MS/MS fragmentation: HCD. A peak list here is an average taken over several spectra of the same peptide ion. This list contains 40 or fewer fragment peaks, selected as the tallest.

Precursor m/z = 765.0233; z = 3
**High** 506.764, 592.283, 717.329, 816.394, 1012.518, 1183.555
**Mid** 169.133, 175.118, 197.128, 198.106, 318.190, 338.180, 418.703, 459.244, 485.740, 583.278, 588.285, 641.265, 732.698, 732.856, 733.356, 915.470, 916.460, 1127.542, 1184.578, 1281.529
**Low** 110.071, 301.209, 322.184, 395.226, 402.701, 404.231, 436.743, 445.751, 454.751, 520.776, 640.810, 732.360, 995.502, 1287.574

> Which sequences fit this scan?
(itraq4)-RPPS(ph)ATATC(cam)DPVVEEHFR (prob. 0.95)

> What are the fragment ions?
175.118 = y1 +R; 322.184 = y2 +F; 459.244 = y3 +H; 588.285 = y4 +E; 717.329 = y5 +E; 816.394 = y6 +V; 915.470 = y7 +V; 1012.518 = y8 +P; 506.764 = y8 2+; 1127.542 = y9 +D; 1287.574 = y10 +C(cam); 301.209 = b1 +(itraq4)-R; 733.356 = b5; 1281.529 = b10; 641.265 = b10 2+; 995.502 = y8-NH3; 318.190 = b5-H3PO4 2+; 404.231 = b7-H3PO4 2+; 454.751 = b8-H3PO4 2+; 1183.555 = b10-H3PO4; 592.283 = b10-H3PO4 2+; 640.810 = b11-H3PO4 2+; 732.360 = prec-H3PO4 3+; 169.133 = int(PV-CO); 197.128 = int(PV); 110.071 = imm(H); 732.698 = prec-H3PO4 3+ 13C; 916.460 = y7 13C; 1184.578 = b10-H3PO4 13C

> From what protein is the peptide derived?
Transcription cofactor vestigial-like protein 4 (Vgll4, Q80V24), residues 194 to 211.

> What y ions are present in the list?
y1, y2, y3, y4, y5, y6, y7, y8, y9 and y10.

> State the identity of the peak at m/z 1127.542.
Assignment for m/z 1127.542: y9, i.e. the last 9 residues (DPVVEEHFR), charge 1+.